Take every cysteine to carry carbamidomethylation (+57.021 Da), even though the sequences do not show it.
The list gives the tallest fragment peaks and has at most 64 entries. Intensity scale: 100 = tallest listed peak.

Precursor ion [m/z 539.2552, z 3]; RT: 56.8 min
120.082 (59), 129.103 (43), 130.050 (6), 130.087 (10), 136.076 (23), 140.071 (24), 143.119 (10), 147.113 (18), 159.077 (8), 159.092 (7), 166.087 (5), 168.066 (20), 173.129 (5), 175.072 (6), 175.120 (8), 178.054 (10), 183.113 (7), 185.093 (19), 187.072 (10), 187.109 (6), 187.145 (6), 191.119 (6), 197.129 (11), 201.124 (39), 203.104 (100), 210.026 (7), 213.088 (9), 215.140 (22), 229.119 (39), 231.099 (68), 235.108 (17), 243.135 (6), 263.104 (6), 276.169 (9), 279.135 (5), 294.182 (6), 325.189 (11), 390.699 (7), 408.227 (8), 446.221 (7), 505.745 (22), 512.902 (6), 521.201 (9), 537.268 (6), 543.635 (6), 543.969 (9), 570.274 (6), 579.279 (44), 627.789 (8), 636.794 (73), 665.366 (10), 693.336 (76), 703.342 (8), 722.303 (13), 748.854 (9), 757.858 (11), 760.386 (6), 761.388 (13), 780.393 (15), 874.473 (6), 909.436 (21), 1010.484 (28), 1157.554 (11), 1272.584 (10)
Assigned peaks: 120.082: immonium F, 129.103: y1-H2O+, 130.087: y1-NH3+, 147.113: y1+, 201.124: int(ID-CO), 203.104: a2+, 213.088: b2-H2O+, 215.140: int(EI-CO), 229.119: int(ID), 231.099: b2+, 235.108: int(DF-CO), 243.135: int(EI), 263.104: int(DF), 294.182: y2+, 390.699: y6++, 408.227: y3+, 446.221: y7-H2O++, 505.745: y8++, 537.268: y4+, 570.274: y9-H2O++, 579.279: y9++, 627.789: y10-H2O++, 636.794: y10++, 665.366: y5+, 693.336: y11++, 748.854: y12-H2O++, 757.858: y12++, 780.393: y6+, 909.436: y7+, 1010.484: y8+, 1157.554: y9+, 1272.584: y10+
Interpretation: TEIDFTEDKENFK
Reliability: 0.99
Precursor mass error: +1.5 ppm
Matched intensity: 73%
Bond coverage: 12 of 12
Measured neutral mass: 1614.744 Da
Cleavage: one end was not made by the enzyme

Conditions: Protein digestion was performed with trypsin. Spectra were acquired by HCD fragmentation; the instrument was Q Exactive.